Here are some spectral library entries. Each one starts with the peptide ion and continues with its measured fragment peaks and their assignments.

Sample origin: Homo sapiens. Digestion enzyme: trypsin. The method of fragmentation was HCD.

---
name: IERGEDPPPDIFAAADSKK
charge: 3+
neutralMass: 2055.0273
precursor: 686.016
data:
- MZ: 110.072
  y: 0.03
- MZ: 116.071
  y: 0.09
- MZ: 120.081
  y: 0.23
  ion: "immonium F"
- MZ: 129.102
  y: 0.19
  ion: "y1-H2O"
- MZ: 130.087
  y: 0.03
  ion: "y1-NH3"
- MZ: 136.076
  y: 0.12
- MZ: 143.082
  y: 0.09
  ion: "internal-AA"
- MZ: 147.113
  y: 0.12
  ion: "y1"
- MZ: 159.113
  y: 0.12
- MZ: 175.119
  y: 0.06
- MZ: 183.149
  y: 0.03
- MZ: 185.092
  y: 0.06
  ion: "internal-DP-CO"
- MZ: 187.108
  y: 0.06
- MZ: 207.113
  y: 0.07
- MZ: 213.086
  y: 0.03
  ion: "internal-DP"
- MZ: 215.139
  y: 0.06
  ion: "a2"
- MZ: 216.135
  y: 0.03
  ion: "internal-SK"
- MZ: 228.171
  y: 0.07
- MZ: 235.107
  y: 0.07
- MZ: 243.133
  y: 0.06
  ion: "b2"
- MZ: 249.091
  y: 0.03
- MZ: 256.166
  y: 0.06
- MZ: 261.159
  y: 0.03
  ion: "internal-IF"
- MZ: 310.139
  y: 0.11
  ion: "internal-DPP"
- MZ: 319.111
  y: 0.03
- MZ: 362.240
  y: 0.08
  ion: "y3"
- MZ: 369.250
  y: 0.06
- MZ: 407.193
  y: 0.13
  ion: "internal-DPPP"
- MZ: 431.088
  y: 0.06
- MZ: 444.245
  y: 0.25
- MZ: 458.197
  y: 0.03
  ion: "internal-RGED"
- MZ: 468.318
  y: 0.03
- MZ: 548.302
  y: 0.12
  ion: "y5"
- MZ: 585.301
  y: 0.08
  ion: "b5"
- MZ: 619.339
  y: 0.23
  ion: "y6"
- MZ: 628.343
  y: 0.03
- MZ: 641.405
  y: 0.03
- MZ: 657.383
  y: 0.08
- MZ: 667.427
  y: 0.06
- MZ: 668.355
  y: 0.06
- MZ: 682.313
  y: 0.16
  ion: "b6-H2O"
- MZ: 684.298
  y: 0.06
- MZ: 690.378
  y: 0.40
  ion: "y7"
- MZ: 700.326
  y: 1.00
  ion: "b6"
- MZ: 728.411
  y: 0.07
- MZ: 779.362
  y: 0.03
  ion: "b7-H2O"
- MZ: 797.380
  y: 0.45
  ion: "b7"
- MZ: 813.430
  y: 0.02
- MZ: 837.447
  y: 0.36
  ion: "y8"
- MZ: 839.410
  y: 0.06
- MZ: 861.443
  y: 0.03
- MZ: 886.494
  y: 0.03
- MZ: 950.536
  y: 0.08
  ion: "y9"
- MZ: 1060.516
  y: 0.03
- MZ: 1065.552
  y: 0.08
  ion: "y10"
- MZ: 1096.625
  y: 0.11
- MZ: 1106.510
  y: 0.21
  ion: "b10"
- MZ: 1108.497
  y: 0.03
- MZ: 1156.586
  y: 0.03
- MZ: 1157.563
  y: 0.03
- MZ: 1162.610
  y: 0.36
  ion: "y11"
- MZ: 1185.495
  y: 0.08
- MZ: 1219.606
  y: 0.09
  ion: "b11"
- MZ: 1259.667
  y: 0.03
  ion: "y12"
Probability correct: 99%

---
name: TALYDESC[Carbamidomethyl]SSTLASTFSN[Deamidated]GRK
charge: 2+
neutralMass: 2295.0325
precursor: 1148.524
data:
- MZ: 136.075
  y: 0.12
  ion: "immonium Y"
- MZ: 145.097
  y: 0.17
  ion: "a2"
- MZ: 173.092
  y: 0.49
  ion: "b2"
- MZ: 175.119
  y: 0.16
- MZ: 232.140
  y: 0.22
- MZ: 241.154
  y: 0.09
- MZ: 245.076
  y: 0.04
  ion: "internal-DE"
- MZ: 249.159
  y: 0.09
  ion: "internal-LY-CO"
- MZ: 277.154
  y: 0.05
  ion: "internal-LY"
- MZ: 279.098
  y: 0.08
  ion: "internal-YD"
- MZ: 286.151
  y: 0.06
- MZ: 286.176
  y: 0.46
  ion: "b3"
- MZ: 360.235
  y: 1.00
  ion: "y3"
- MZ: 371.192
  y: 0.06
- MZ: 387.198
  y: 0.07
- MZ: 392.181
  y: 0.22
  ion: "internal-LYD"
- MZ: 404.224
  y: 0.05
- MZ: 408.141
  y: 0.07
  ion: "internal-YDE"
- MZ: 421.245
  y: 0.06
  ion: "a4"
- MZ: 429.256
  y: 0.06
- MZ: 449.238
  y: 0.06
  ion: "b4"
- MZ: 457.250
  y: 0.13
  ion: "y4-H2O"
- MZ: 475.261
  y: 0.25
  ion: "y4"
- MZ: 495.172
  y: 0.05
  ion: "internal-YDES"
- MZ: 520.203
  y: 0.08
- MZ: 530.247
  y: 0.04
- MZ: 546.258
  y: 0.06
  ion: "b5-H2O"
- MZ: 562.293
  y: 0.23
  ion: "y5"
- MZ: 564.265
  y: 0.05
  ion: "b5"
- MZ: 605.295
  y: 0.05
- MZ: 630.394
  y: 0.17
- MZ: 633.290
  y: 0.12
- MZ: 693.311
  y: 0.06
  ion: "b6"
- MZ: 709.361
  y: 0.16
  ion: "y6"
- MZ: 746.372
  y: 0.09
- MZ: 780.341
  y: 0.05
  ion: "b7"
- MZ: 810.410
  y: 0.14
  ion: "y7"
- MZ: 840.382
  y: 0.06
- MZ: 843.468
  y: 0.04
- MZ: 867.398
  y: 0.04
- MZ: 879.429
  y: 0.05
  ion: "y8-H2O"
- MZ: 887.493
  y: 0.89
- MZ: 897.439
  y: 0.36
  ion: "y8"
- MZ: 968.478
  y: 0.36
  ion: "y9"
- MZ: 1006.443
  y: 0.08
- MZ: 1062.984
  y: 0.07
- MZ: 1081.563
  y: 0.17
  ion: "y10"
- MZ: 1105.565
  y: 0.08
- MZ: 1131.577
  y: 0.06
- MZ: 1132.561
  y: 0.07
- MZ: 1182.608
  y: 0.17
  ion: "y11"
- MZ: 1252.634
  y: 0.05
- MZ: 1269.646
  y: 0.17
  ion: "y12"
- MZ: 1339.664
  y: 0.04
- MZ: 1356.672
  y: 0.20
  ion: "y13"
- MZ: 1404.742
  y: 0.04
- MZ: 1475.635
  y: 0.04
- MZ: 1476.646
  y: 0.05
- MZ: 1498.688
  y: 0.05
  ion: "y14-H2O"
- MZ: 1516.701
  y: 0.23
  ion: "y14"
- MZ: 1603.735
  y: 0.28
  ion: "y15"
- MZ: 1732.782
  y: 0.17
  ion: "y16"
- MZ: 1847.796
  y: 0.21
  ion: "y17"
- MZ: 1957.259
  y: 0.04
Probability correct: 99%